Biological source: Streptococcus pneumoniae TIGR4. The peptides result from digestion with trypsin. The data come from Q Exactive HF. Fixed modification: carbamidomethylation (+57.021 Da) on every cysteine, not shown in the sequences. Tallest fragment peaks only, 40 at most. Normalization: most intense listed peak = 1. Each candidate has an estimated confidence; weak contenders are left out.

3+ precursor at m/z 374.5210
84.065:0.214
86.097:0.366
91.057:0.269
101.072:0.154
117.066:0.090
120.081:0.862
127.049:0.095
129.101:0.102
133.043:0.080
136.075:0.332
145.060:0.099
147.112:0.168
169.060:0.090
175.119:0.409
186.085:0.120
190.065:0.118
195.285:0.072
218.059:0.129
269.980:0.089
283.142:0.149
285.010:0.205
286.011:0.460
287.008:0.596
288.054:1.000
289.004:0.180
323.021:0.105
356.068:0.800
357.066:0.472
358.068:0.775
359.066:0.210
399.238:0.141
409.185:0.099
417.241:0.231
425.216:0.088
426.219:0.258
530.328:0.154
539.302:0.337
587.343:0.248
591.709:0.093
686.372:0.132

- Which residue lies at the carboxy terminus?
  Arginine, i.e. R.

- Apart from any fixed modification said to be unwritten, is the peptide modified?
  No, nothing to report.

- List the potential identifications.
  SGQYFINHR
Posterior probability: 0.99
Alternatives: none

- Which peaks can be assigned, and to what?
  - 86.097: imm(L/I)
- 101.072: imm(Q)
- 117.066: a2
- 120.081: imm(F)
- 127.049: b2-H2O
- 136.075: imm(Y)
- 145.060: b2
- 175.119: y1
- 425.216: y6²⁺
- 426.219: y3
- 539.302: y4
- 686.372: y5